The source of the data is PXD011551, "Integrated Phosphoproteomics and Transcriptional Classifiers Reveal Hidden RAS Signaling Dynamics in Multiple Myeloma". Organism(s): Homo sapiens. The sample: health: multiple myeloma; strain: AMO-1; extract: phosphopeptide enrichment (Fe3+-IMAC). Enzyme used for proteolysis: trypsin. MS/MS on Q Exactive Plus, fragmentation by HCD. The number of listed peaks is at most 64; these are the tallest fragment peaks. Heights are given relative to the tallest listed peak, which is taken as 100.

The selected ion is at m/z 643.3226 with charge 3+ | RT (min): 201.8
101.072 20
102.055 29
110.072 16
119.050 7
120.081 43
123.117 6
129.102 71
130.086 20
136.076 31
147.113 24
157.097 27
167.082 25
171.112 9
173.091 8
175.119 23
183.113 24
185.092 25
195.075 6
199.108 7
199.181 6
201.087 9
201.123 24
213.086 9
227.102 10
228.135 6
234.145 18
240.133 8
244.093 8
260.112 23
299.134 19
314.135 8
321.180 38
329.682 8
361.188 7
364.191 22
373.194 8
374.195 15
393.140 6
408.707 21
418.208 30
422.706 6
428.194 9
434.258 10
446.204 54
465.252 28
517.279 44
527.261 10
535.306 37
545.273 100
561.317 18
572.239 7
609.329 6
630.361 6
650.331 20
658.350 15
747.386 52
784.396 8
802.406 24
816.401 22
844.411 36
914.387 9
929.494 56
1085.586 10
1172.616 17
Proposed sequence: PSGGFVISGVLS[+79.9663]PDTISSK
Assignment confidence: 99%
PTMs: phosphorylation on S12 | Mass error: +6.2 ppm | Share of listed intensity explained: 74% | Protein match: Centromere protein C (CENPC, Q03188) | Location: 762-780 | Organism: Homo sapiens | Measured neutral mass: 1926.946 Da
Peak identities:
y1: 147.113
y2: 234.145
y3: 321.180
y4: 434.258
y5: 535.306
y6: 650.331
y7: 747.386
y7++: 374.195
y8: 914.387
b2: 185.092
b4: 299.134
b5: 446.204
b6: 545.273
b7: 658.350
b9: 802.406
y1-H2O: 129.102
y1-NH3: 130.086
y8-H3PO4: 816.401
y8-H3PO4++: 408.707
y9-H3PO4: 929.494
y9-H3PO4++: 465.252
y11-H3PO4: 1085.586
y12-H3PO4: 1172.616
b2-H2O: 167.082
b5-H2O: 428.194
b6-H2O: 527.261
b9-H2O: 784.396
a2: 157.097
a5: 418.208
a6: 517.279
a7: 630.361
IS-H2O internal: 183.113
IS internal: 201.123
PD internal: 213.086
PDT internal: 314.135
GGFV internal: 361.188
Imm-F: 120.081